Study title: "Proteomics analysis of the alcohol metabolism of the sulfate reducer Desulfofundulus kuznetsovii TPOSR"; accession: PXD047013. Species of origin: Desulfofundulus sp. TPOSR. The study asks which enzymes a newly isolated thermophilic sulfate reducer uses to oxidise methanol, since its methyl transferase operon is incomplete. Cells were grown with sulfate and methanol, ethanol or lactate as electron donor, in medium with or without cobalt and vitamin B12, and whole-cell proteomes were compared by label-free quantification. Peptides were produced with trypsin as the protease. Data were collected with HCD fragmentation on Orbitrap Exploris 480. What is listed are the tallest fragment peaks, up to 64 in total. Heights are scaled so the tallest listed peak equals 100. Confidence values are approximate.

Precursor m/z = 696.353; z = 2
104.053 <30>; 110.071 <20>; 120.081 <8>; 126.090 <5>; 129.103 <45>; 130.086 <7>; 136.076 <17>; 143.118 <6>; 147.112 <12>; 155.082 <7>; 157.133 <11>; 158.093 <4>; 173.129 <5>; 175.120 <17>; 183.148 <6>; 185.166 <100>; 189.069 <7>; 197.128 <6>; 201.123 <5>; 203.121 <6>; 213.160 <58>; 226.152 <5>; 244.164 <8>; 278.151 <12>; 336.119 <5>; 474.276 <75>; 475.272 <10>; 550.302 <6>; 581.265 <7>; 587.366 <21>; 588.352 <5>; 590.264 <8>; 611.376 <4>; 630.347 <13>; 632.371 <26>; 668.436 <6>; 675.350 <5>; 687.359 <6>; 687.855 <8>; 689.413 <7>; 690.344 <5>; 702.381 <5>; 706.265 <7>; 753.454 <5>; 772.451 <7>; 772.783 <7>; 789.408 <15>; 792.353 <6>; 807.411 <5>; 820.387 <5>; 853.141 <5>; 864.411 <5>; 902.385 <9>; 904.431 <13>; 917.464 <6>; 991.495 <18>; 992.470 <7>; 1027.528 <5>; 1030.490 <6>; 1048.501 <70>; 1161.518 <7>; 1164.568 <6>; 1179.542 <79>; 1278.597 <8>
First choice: IVMGSDSDLPVMK
P(correct): 0.99
Alternatives: n/a
Modifications: none; Elemental formula: C59H102N14O20S2; Intensity explained: 65%; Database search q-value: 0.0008; Order not fixed by the main ion series: P10-V11
Ions assigned: 147.112 is y1, 278.151 is y2, 474.276 is y4, 587.366 is y5, 702.381 is y6, 789.408 is y7, 904.431 is y8, 991.495 is y9, 1048.501 is y10, 1179.542 is y11, 590.264 is y11 2+, 1278.597 is y12, 213.160 is b2, 129.103 is y1-H2O, 130.086 is y1-NH3, 1030.490 is y10-H2O, 1161.518 is y11-H2O, 581.265 is y11-H2O 2+, 185.166 is a2, 189.069 is int(MG), 197.128 is int(PV), 104.053 is Imm-M